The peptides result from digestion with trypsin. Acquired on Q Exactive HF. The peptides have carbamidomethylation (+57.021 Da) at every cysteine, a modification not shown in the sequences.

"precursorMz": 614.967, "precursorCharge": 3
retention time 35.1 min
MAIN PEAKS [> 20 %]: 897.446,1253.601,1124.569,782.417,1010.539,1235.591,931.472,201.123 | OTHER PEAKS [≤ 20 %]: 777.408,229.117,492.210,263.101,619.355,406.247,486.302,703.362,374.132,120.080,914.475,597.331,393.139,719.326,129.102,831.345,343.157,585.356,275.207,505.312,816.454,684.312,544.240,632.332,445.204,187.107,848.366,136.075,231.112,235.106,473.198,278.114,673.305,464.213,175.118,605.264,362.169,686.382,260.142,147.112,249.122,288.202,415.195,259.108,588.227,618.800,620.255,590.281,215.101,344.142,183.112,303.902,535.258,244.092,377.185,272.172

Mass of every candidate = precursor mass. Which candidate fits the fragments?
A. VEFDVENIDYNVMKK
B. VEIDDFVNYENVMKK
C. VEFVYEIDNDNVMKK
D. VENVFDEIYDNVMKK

A

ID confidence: near certain, 99%
Ion assignments: 120.080 is imm(F), 129.102 is y1-H2O, 136.075 is imm(Y), 147.112 is y1, 187.107 is int DV-CO, 201.123 is a2, 215.101 is int DV, 229.117 is b2, 235.106 is int FD-CO, 244.092 is int EN, 260.142 is int MK, 263.101 is int FD, 275.207 is y2, 278.114 is int YN, 343.157 is int VEN, 344.142 is int DVE, 362.169 is int FDV, 393.139 is int DYN, 406.247 is y3, 473.198 is b4-H2O, 492.210 is int DYNV, 505.312 is y4, 590.281 is b5, 618.800 is y10-NH3 2+, 619.355 is y5, 719.326 is b6, 782.417 is y6, 897.446 is y7, 1010.539 is y8, 1124.569 is y9, 1235.591 is y10-H2O, 1253.601 is y10